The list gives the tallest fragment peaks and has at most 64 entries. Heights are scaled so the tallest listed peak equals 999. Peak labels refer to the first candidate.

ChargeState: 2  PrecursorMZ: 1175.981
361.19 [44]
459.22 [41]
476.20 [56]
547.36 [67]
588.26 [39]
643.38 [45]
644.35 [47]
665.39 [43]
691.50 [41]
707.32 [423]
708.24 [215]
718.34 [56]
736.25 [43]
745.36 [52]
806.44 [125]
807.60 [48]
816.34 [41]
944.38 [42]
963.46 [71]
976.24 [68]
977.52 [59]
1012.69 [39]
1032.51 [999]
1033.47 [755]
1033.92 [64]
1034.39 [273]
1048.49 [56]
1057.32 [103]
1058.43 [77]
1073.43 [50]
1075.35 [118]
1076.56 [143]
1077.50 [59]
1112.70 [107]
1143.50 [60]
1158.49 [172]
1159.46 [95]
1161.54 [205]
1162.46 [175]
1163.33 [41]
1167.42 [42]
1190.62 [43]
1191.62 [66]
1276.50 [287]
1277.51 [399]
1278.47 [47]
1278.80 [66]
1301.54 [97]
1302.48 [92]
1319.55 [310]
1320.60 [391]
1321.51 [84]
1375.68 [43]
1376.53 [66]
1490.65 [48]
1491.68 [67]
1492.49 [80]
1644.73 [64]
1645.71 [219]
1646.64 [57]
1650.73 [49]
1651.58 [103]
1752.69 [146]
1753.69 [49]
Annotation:
1032.51  y9+
1033.47  y9+ M+1
707.32  y6+
1319.55  b11+
1276.50  y11+
708.24  y6+ M+1
1161.54  y10+
1162.46  y10+ M+1
806.44  y7+
1075.35  b9+
1301.54  b11-H2O+
1302.48  b11-H2O+ M+1
547.36  y5+
1644.73  b14+
1143.50  y10-H2O+
476.20  y4+
1650.73  y14+
807.60  y7+ M+1
1490.65  y13+
361.19  y3+
1190.62  b10+
1375.68  y12+
459.22  y4-NH3+
Candidates, best first: {"ELIDETC[Carbamidomethyl]DVDEPEVC[Carbamidomethyl]ADEGR": "almost certain"}
Monoisotopic mass: 2349.9577 Da
Cleavages seen: 11 of 19
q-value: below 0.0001
From protein: ABC1 atypical kinase-like domain-containing protein (AB1Y20_015845, A0AB34JZP6)
Neutral mass: 2349.947 Da
Order not shown by the fragments: E1-T6, P12-E13, E18-R20

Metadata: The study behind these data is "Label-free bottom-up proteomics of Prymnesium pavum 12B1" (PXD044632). The biological source of the sample is Prymnesium parvum. Proteins were cut into peptides with trypsin. MS instrument: Orbitrap Fusion | fragmentation: CID. Fragments were measured at unit resolution, so match them within 0.5 m/z.